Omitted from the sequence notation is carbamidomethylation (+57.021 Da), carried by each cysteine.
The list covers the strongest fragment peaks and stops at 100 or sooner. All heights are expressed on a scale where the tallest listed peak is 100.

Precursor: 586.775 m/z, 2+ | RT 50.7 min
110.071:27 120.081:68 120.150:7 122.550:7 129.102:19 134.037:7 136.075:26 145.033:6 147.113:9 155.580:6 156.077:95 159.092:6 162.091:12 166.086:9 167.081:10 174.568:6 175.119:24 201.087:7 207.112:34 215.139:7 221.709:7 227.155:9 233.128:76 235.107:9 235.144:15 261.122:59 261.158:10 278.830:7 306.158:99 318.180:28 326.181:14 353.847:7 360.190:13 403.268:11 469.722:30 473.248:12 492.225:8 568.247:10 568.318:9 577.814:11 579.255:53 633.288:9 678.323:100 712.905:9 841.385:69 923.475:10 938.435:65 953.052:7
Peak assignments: 120.08 F immonium | 136.08 Y immonium | 175.12 y1 | 207.11 a2 | 233.13 internal PY-CO | 235.11 b2 | 261.12 internal PY | 306.16 y2 | 360.19 internal PYV | 469.72 y8^2 | 492.23 y4 | 579.26 y5 | 633.29 internal PYVSAD | 678.32 y6 | 841.39 y7 | 938.44 y8
Leading candidate: FSPYVSADMR (prob. 0.99)
Modified residues: none; Chemical formula: C52H77N13O16S; Monoisotopic mass: 1171.5332 Da; Explained intensity: 64%; Backbone bonds with an ion: 7 of 9; Taxon: Sus scrofa; Cleavage: one end was not made by the enzyme; Order taken from the database: F1-S2, A7-D8

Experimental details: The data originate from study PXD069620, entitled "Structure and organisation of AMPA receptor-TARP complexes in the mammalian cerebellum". The sample derives from Sus scrofa domesticus. Conditions of this sample: material: cerebellar synaptosome AMPA receptor complexes; treatment: GluA4 nanobody (Nb74) pull-down. Enzymatic digestion was performed using trypsin. Spectra were acquired by HCD fragmentation; the instrument was Q Exactive Plus.